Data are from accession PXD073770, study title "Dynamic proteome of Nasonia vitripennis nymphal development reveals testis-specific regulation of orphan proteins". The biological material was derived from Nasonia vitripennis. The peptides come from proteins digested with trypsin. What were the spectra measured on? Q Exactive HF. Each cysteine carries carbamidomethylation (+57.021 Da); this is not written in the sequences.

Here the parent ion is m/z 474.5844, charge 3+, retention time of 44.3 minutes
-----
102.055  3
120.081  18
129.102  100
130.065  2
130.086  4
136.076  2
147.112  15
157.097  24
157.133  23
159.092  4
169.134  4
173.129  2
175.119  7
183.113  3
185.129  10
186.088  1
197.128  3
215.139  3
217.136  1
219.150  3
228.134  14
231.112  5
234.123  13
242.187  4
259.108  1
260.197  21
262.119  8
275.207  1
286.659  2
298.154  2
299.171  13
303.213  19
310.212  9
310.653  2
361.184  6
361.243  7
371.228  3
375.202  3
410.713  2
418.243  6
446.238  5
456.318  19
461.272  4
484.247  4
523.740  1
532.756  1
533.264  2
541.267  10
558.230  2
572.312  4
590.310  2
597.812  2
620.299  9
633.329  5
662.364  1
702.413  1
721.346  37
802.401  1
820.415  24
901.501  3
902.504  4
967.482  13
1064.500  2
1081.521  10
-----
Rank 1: GVAINFVTSDDKR - 0.99
Chemical formula: C61H100N18O21
Explained intensity: 73%
Cleavages seen: 11 of 12
Neutral mass: 1420.731 Da
Assigned peaks:
175.119: y1
303.213: y2
418.243: y3
533.264: y4
620.299: y5
310.653: y5++
721.346: y6
820.415: y7
410.713: y7++
967.482: y8
484.247: y8++
1081.521: y9
541.267: y9++
597.812: y10++
633.329: y11++
157.097: b2
228.134: b3
802.401: y7-H2O
1064.500: y9-NH3
532.756: y9-NH3++
129.102: a2
157.133: internal-AI-CO
185.129: internal-AI
234.123: internal-NF-CO
262.119: internal-NF
299.171: internal-AIN
361.184: internal-NFV
375.202: internal-INF
446.238: internal-AINF
120.081: F immonium